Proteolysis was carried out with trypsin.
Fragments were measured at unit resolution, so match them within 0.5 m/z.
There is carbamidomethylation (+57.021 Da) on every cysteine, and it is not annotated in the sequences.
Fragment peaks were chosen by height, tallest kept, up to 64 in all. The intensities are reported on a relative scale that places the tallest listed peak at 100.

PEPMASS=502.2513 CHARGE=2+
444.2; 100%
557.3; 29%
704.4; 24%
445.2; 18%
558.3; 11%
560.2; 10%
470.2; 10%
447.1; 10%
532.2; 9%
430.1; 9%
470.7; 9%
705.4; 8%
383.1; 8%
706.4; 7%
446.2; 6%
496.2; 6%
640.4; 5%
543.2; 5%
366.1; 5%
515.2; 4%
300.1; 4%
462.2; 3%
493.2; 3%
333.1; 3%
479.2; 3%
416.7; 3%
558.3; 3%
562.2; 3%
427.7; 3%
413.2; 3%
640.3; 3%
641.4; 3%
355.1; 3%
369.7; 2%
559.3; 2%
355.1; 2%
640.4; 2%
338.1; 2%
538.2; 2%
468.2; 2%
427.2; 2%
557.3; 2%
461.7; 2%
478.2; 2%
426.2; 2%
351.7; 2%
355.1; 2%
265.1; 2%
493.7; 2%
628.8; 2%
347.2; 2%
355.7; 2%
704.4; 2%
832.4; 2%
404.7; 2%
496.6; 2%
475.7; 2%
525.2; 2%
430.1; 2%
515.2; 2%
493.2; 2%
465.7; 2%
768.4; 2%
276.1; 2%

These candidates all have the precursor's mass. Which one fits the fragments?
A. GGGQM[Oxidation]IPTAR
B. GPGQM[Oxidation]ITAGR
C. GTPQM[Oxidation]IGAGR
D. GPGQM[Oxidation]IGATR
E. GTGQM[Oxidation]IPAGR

A
In terms of matched b and y ions, the counts are 9 for A, 2 for B, 0 for C, 4 for D and 0 for E.

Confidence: very strong, 99%
Peak assignments:
y_3 347.2
y_4 444.2
y_5 557.3
y_6 704.4
b_4 300.1
b_5 447.1
b_6 560.2
y_4-H2O 426.2
y_4-NH3 427.2
b_5-NH3 430.1
b_6-NH3 543.2
b_7-NH3 640.3
a_6 532.2